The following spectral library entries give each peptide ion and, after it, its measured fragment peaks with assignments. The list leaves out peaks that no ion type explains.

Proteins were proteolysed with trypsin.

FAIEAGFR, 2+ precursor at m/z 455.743
(84.045 139) "imm E-H2O"
(86.097 999) "imm L/I"
(102.055 120) "imm E"
(120.081 884) "imm F"
(157.134 47) "int AI-CO"
(158.092 35) "y1-NH3+"
(175.119 94) "y1+"
(185.128 19) "int AI"
(191.117 284) "a2+"
(215.138 59) "int IE-CO"
(219.112 228) "b2+"
(243.134 55) "int IE"
(305.160 19) "y2-NH3+"
(362.183 27) "y3-NH3+"
(379.206 53) "y3+"
(433.216 30) "y4-NH3+"
(450.244 270) "y4+"
(561.279 48) "y5-H2O+"
(562.264 17) "y5-NH3+"
(579.287 316) "y5+"
(692.370 277) "y6+"
(763.406 114) "y7+"
Chance of being right: 0.99

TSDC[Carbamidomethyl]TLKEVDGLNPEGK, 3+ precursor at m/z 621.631
(129.102 722) "y1-H2O+"
(130.086 145) "y1-NH3+"
(133.043 121) "imm C(cam)"
(147.113 210) "y1+"
(161.092 486) "a2+"
(171.076 135) "b2-H2O+"
(189.087 250) "b2+"
(199.107 102) "int PE-CO"
(200.139 114) "int LN-CO"
(204.134 392) "y2+"
(212.103 69) "int NP"
(227.102 129) "int PE"
(228.133 107) "int LN"
(240.134 73) "int KE-H2O"
(242.186 71) "int LK"
(258.146 86) "int KE"
(276.065 71) "int DC[Carbamidomethyl]"
(284.124 92) "int PEG"
(286.103 210) "b3-H2O+"
(315.166 87) "y3-H2O+"
(333.177 67) "y3+"
(377.110 97) "int DC[Carbamidomethyl]T"
(412.221 146) "y4-H2O+"
(430.230 999) "y4+"
(527.246 109) "y5-NH3+"
(544.273 325) "y5+"
(714.378 351) "y7+"
(829.404 415) "y8+"
(837.898 68) "y15++"
(838.402 86) "y15++ iso1"
(917.405 79) "b8-H2O+"
(928.471 162) "y9+"
(935.412 170) "b8+"
(1057.517 158) "y10+"
(1185.613 92) "y11+"
Chance of being right: 0.99

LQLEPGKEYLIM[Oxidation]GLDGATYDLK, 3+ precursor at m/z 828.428
(199.180 166) "int LI-CO"
(205.064 54) "int M[Oxidation]G"
(214.155 73) "a2+"
(225.123 234) "b2-NH3+"
(227.175 181) "int LI"
(242.149 999) "b2+"
(260.196 253) "y2+"
(283.176 201) "int PGK"
(318.147 46) "int IM[Oxidation]G"
(355.233 214) "b3+"
(371.191 88) "int QLE"
(375.223 98) "y3+"
(380.145 47) "int TYD"
(412.218 129) "int EPGK"
(484.277 93) "b4+"
(538.285 121) "y4+"
(575.282 125) "int PGKEY"
(639.334 174) "y5+"
(688.365 378) "int PGKEYL"
(710.373 45) "y6+"
(767.391 266) "y7+"
(882.417 313) "y8+"
(968.511 95) "y18-CH4SO++"
(995.513 65) "y9+"
(1000.509 158) "y18++"
(1034.515 49) "y10-H2O+"
(1052.526 385) "y10+"
(1058.554 81) "b9+"
(1135.564 185) "y11-CH4SO+"
(1171.634 92) "b10+"
(1199.560 188) "y11+"
(1248.639 103) "y12-CH4SO+"
(1312.643 80) "y12+"
Chance of being right: 0.99

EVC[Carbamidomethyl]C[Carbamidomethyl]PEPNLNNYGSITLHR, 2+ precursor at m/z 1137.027
(175.119 277) "y1+"
(199.107 42) "int PE-CO"
(201.123 109) "a2+"
(211.108 66) "b2-H2O+"
(212.103 82) "int PN"
(227.102 180) "int PE"
(229.117 82) "b2+"
(258.090 55) "int C[Carbamidomethyl]P"
(293.073 54) "int C[Carbamidomethyl]C[Carbamidomethyl]-CO"
(312.177 271) "y2+"
(321.068 276) "int C[Carbamidomethyl]C[Carbamidomethyl]"
(325.187 46) "int PNL"
(371.138 387) "b3-H2O+"
(387.133 250) "int C[Carbamidomethyl]PE"
(389.148 191) "b3+"
(425.261 157) "y3+"
(526.310 274) "y4+"
(531.168 51) "b4-H2O+"
(547.162 146) "int C[Carbamidomethyl]C[Carbamidomethyl]PE"
(549.178 90) "b4+"
(551.286 57) "int PEPNL"
(553.271 60) "int PNLNN"
(579.286 107) "y10-NH3++"
(639.393 93) "y5+"
(716.338 42) "int PNLNNY"
(726.426 88) "y6+"
(741.375 65) "y13-NH3++"
(749.890 284) "y13++"
(775.277 52) "b6+"
(783.446 331) "y7+"
(854.427 44) "y15-NH3++"
(862.936 97) "y15++"
(942.956 80) "y16++"
(946.511 246) "y8+"
(1060.554 198) "y9+"
(1174.597 349) "y10+"
(1287.681 150) "y11+"
(1401.726 73) "y12+"
(1481.750 135) "y13-NH3+"
(1498.774 999) "y13+"
(1627.817 55) "y14+"
(1707.857 74) "y15-NH3+"
(1724.874 499) "y15+"
(1884.905 45) "y16+"
Chance of being right: 0.99

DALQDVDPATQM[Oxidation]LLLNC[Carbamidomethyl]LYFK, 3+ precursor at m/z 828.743
(187.070 588) "b2+"
(242.148 329) "int LQ"
(244.091 291) "int QD"
(252.132 139) "int PAT-H2O"
(270.143 114) "int PAT"
(272.159 100) "a3+"
(275.078 101) "int NC[Carbamidomethyl]"
(294.180 416) "y2+"
(300.154 477) "b3+"
(357.175 228) "int LQD"
(377.146 109) "int TQM[Oxidation]"
(388.164 228) "int LNC[Carbamidomethyl]"
(398.202 100) "int PATQ"
(428.210 158) "b4+"
(437.183 98) "int C[Carbamidomethyl]LY"
(457.243 460) "y3+"
(458.184 171) "int QDVD"
(501.246 100) "int LLNC[Carbamidomethyl]"
(543.239 294) "b5+"
(545.237 122) "int PATQM[Oxidation]"
(551.229 97) "int NC[Carbamidomethyl]LY"
(570.323 107) "y4+"
(642.304 187) "b6+"
(658.319 109) "int PATQM[Oxidation]L"
(730.354 232) "y5+"
(757.329 122) "b7+"
(844.398 739) "y6+"
(864.444 108) "y14++"
(925.421 95) "b9+"
(957.481 999) "y7+"
(1070.568 548) "y8+"
(1183.650 369) "y9+"
(1266.686 222) "y10-CH4SO+"
(1330.686 129) "y10+"
Chance of being right: 0.99